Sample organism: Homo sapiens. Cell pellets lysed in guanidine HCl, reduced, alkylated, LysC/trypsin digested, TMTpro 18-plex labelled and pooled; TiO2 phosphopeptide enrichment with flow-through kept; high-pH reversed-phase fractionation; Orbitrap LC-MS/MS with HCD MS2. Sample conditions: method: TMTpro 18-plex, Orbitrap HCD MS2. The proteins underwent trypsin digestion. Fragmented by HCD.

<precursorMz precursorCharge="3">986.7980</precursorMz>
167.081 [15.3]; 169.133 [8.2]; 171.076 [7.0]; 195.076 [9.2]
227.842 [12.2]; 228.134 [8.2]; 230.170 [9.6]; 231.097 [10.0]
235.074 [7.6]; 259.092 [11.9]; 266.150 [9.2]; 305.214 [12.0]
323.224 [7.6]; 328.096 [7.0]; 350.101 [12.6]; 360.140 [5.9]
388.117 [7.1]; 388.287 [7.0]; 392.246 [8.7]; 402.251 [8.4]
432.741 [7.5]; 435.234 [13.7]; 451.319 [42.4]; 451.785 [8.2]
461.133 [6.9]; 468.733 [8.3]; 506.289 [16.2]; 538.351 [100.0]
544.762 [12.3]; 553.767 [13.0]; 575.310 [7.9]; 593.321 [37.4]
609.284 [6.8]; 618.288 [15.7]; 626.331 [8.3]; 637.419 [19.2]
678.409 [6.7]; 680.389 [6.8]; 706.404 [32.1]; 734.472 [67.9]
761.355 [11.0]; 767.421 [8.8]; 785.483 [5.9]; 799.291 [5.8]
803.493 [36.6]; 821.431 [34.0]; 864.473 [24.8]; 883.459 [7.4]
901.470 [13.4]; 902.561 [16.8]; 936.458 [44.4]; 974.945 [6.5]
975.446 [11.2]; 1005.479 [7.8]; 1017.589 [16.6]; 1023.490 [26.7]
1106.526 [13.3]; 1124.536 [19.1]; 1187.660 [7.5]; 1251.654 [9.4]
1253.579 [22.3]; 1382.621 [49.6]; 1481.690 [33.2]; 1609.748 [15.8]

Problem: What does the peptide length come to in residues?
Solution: Residue count: 21.

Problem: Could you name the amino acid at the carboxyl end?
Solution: Residue: lysine (K).

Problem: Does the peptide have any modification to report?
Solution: Yes, record a TMTpro tag on the N-terminus, oxidation on M14, phosphorylation on S17 and a TMTpro tag on K21.

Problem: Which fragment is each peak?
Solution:
451.319,y1
538.351,y2
637.419,y3
734.472,y4
901.470,y5
392.246,b1
506.289,b2
593.321,b3
706.404,b4
821.431,b5
936.458,b6
1023.490,b7
1124.536,b8
1253.579,b9
1382.621,b10
1481.690,b11
1609.748,b12
803.493,y5-H3PO4
883.459,y5-H2O
402.251,y5-H3PO4^2
902.561,y6-H3PO4
451.785,y6-H3PO4^2
1017.589,y7-H3PO4
1251.654,y9-H3PO4
626.331,y9-H3PO4^2
575.310,b3-H2O
1005.479,b7-H2O
1106.526,b8-H2O
678.409,a4
228.134,int(VQ)
231.097,int(TE)
235.074,int(SM[+15.9949])
259.092,int(EE)
350.101,int(SM[+15.9949]D)
360.140,int(TEE)
305.214,cleaved tag

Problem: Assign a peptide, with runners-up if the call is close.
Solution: [+304.2071]-SNSLDDSTEEVQSM[+15.9949]DVS[+79.9663]PVSK[+304.2071]
P(correct): 0.99

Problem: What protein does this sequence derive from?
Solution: MAP7 domain-containing protein 2 (MAP7D2, Q96T17), residues 634 to 654.

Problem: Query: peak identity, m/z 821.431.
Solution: m/z 821.431 = b5; the first 5 residues (SNSLD), charge 1+.

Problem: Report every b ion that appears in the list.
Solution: b1, b2, b3, b4, b5, b6, b7, b8, b9, b10, b11 and b12.